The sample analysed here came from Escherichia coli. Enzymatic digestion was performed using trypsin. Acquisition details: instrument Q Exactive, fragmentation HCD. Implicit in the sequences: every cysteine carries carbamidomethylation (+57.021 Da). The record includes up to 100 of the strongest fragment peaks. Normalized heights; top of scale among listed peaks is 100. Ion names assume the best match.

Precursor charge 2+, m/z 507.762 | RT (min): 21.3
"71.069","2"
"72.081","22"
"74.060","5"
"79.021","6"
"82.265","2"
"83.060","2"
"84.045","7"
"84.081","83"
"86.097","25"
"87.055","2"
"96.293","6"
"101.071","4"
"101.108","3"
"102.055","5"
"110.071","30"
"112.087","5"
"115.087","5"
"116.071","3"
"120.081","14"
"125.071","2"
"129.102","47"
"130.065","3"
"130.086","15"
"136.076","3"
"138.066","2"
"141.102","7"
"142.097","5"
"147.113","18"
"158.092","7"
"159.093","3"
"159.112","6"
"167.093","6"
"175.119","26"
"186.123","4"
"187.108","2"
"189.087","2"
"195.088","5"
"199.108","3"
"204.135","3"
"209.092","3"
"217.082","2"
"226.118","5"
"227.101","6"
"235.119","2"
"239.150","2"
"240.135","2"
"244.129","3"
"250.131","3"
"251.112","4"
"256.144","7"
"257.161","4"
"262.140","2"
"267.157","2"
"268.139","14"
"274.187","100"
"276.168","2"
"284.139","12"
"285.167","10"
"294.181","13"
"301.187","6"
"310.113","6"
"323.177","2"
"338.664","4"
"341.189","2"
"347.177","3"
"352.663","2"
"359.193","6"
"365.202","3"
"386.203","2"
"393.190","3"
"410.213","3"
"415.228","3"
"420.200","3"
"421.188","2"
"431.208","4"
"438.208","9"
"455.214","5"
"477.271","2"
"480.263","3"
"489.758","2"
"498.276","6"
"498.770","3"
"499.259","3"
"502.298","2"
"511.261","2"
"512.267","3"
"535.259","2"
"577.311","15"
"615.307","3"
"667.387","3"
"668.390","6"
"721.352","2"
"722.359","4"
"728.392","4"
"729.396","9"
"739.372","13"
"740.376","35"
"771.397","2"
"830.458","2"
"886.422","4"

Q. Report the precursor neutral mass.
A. From (m/z − 1.00728) × 2 we get 1013.509 Da.

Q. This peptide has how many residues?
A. Peptide length = 8 residues.

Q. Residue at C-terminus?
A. Lysine, K.

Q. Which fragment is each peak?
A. y1 = 147.113 | y2 = 294.181 | y3 = 480.263 | y4 = 577.311 | y6 = 771.397 | y6++ = 386.203 | y7 = 886.422 | b2 = 244.129 | b4 = 438.208 | b5 = 535.259 | b5++ = 268.139 | b6 = 721.352 | y1-H2O = 129.102 | y1-NH3 = 130.086 | b2-H2O = 226.118 | b2-NH3 = 227.101 | b4-H2O = 420.200 | b4-NH3 = 421.188 | b6-NH3++ = 352.663 | a1 = 101.108 | a4 = 410.213 | int(DGH) = 310.113 | int(PWF) = 431.208 | imm. K-NH3 = 84.081 | imm. H = 110.071 | imm. F = 120.081 | imm. W = 159.093

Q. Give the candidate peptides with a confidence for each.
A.
* KDGHPWFK (confidence 0.99)
Likely co-fragmented peptide: QRPELDVR, 2+, precursor 506.78. Ions: y1 = 175.119 | y2 = 274.187 | b2 = 285.167 | y4 = 502.298 | b4 = 511.261 | y6 = 728.392 | b6 = 739.372